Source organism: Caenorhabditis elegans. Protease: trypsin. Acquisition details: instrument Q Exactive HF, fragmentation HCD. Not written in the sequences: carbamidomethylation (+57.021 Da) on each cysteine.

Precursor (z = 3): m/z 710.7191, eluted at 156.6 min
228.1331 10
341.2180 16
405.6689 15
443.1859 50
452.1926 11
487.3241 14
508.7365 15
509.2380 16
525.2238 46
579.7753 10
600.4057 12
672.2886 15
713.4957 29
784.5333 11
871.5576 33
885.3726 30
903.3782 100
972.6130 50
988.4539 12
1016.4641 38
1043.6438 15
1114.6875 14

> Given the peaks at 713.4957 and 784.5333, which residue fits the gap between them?
The step is 71.0376; alanine (A) has residue mass 71.0371 and matches it.

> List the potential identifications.
HCQVFSSGLAATSAIINLLK (prob. 0.99)

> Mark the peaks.
y4+ = 487.3241, y5+ = 600.4057, y6+ = 713.4957, y7+ = 784.5333, y8+ = 871.5576, y9+ = 972.6130, y10+ = 1043.6438, y11+ = 1114.6875, b4+ = 525.2238, b5+ = 672.2886, b8+ = 903.3782, b8++ = 452.1926, b9+ = 1016.4641, b9++ = 508.7365, b11++ = 579.7753, b8-H2O+ = 885.3726, b8-H2O++ = 443.1859, internal-QV = 228.1331, internal-IIN = 341.2180, b9++ iso1 = 509.2380

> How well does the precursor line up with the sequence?
From the calculated m/z, 710.7174, an error of +2.4 ppm follows.

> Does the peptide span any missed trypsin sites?
No.

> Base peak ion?
m/z 903.3782 is labelled b8+, which refers to the first 8 residues (HCQVFSSG), charge 1+.

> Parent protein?
Putative cystathionine gamma-lyase 2 (cth-2, P55216), residues 72 to 91.